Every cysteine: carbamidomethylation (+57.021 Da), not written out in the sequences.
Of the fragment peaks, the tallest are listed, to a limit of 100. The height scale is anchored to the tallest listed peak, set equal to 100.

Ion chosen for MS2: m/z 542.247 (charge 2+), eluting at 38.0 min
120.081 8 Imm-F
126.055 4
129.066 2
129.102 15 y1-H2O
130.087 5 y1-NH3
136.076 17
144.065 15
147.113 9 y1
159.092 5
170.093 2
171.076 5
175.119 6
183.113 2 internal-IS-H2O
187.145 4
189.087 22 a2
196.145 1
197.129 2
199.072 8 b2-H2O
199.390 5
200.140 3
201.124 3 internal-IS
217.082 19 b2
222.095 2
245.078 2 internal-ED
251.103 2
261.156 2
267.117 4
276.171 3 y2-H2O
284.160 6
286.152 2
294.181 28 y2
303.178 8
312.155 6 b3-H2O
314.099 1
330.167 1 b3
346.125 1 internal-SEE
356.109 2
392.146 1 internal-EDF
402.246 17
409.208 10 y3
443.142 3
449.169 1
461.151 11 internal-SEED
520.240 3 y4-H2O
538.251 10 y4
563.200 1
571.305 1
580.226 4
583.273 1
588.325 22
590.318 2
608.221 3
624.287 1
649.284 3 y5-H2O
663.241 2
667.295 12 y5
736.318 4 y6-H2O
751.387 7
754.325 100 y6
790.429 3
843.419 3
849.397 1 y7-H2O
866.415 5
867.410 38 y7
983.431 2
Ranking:
* DTISEEDFK [0.99]
Modifications: none | Chemical formula: C46H70N10O20 | Calculated monoisotopic mass: 1082.4768 Da | Bonds covered: 7 of 8 | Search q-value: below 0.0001 | Neutral mass: 1082.479 Da
Likely also present: ESDYWVQR (2+), giving y1 (175.119) | y2 (303.178) | y3 (402.246) | y4 (588.325) | y5 (751.387) | y6 (866.415)

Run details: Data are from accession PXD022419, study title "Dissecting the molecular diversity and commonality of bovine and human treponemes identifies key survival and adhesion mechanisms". The sample: organism: Treponema phagedenis; material: cell pellet. Proteins were proteolysed with trypsin. Source instrument: Q Exactive.